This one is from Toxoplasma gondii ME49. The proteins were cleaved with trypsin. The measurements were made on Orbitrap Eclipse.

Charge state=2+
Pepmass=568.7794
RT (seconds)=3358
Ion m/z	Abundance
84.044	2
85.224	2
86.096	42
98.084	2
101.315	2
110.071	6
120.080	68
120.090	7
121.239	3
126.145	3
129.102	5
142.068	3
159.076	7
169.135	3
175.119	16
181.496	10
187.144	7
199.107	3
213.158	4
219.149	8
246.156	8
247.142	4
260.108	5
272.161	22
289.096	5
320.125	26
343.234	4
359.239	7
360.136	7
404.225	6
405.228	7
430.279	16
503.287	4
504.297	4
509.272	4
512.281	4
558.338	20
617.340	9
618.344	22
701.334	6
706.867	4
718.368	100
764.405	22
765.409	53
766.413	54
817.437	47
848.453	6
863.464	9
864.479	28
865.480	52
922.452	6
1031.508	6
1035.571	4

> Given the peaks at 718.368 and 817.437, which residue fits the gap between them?
The difference is 99.069, which corresponds to valine (V), residue mass 99.068.

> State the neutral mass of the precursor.
The expression (m/z − 1.00728) × 2 evaluates to 1135.544 Da.

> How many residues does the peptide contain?
It contains 10 residues.

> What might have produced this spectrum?
DGFVC[Carbamidomethyl]QALAR [99%]

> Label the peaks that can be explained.
- immonium Q-NH3, 84.044
- immonium L/I, 86.096
- immonium F, 120.080
- y1, 175.119
- y2, 246.156
- internal VC[Carbamidomethyl], 260.108
- internal C[Carbamidomethyl]Q, 289.096
- b3, 320.125
- y3, 359.239
- internal C[Carbamidomethyl]QA, 360.136
- y4, 430.279
- y5, 558.338
- y6-NH3, 701.334
- y6, 718.368
- y7, 817.437
Further peaks fit a co-eluting peptide: TGIVFNVTQR [z=2] - b2 159.076, b3 272.161, y3 404.225, y5 617.340, y6 764.405